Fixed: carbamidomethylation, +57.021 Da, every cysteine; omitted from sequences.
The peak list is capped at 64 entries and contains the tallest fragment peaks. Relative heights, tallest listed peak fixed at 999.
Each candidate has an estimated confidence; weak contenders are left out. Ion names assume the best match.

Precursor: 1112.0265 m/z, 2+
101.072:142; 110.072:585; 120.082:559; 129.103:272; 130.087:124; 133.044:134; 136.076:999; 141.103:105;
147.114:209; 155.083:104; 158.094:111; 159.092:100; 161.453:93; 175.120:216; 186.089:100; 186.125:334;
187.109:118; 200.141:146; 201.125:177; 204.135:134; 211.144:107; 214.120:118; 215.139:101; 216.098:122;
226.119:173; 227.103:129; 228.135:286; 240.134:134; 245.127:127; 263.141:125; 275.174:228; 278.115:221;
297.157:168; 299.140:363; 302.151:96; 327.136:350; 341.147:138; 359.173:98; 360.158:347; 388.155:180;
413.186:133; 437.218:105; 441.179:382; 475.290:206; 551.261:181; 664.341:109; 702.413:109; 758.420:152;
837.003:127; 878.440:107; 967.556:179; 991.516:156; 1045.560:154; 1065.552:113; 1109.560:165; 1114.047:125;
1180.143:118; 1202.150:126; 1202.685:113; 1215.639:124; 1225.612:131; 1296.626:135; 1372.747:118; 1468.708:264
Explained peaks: 147.114 y_1 +K, 204.135 y_2 +G, 275.174 y_3 +A, 475.290 y_5 +SL, 702.413 y_7 +NI, 1109.560 y_10 +FME, 1468.708 y_13 +PFD, 327.136 b_2 +YY, 441.179 b_3 +N, 129.103 y_1-H2O, 130.087 y_1-NH3, 186.125 y_2-H2O, 187.109 y_2-NH3, 299.140 a_2, 413.186 a_3, 359.173 int NPF, 360.158 int PFD, 120.082 Imm-F, 136.076 Imm-Y
Ranked matches:
- YYNVTNPFDFMENISLAGK, 99%
Modified residues: none | Calculated mass: 2222.0354 Da | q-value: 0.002 | Organism: Candida albicans

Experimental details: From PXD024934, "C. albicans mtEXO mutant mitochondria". The biological material was derived from Candida albicans. Sample details: material: isolated mitochondria; extract: FASP trypsin digest. The digest was prepared with trypsin. Run on LTQ Orbitrap Elite, fragmented with HCD.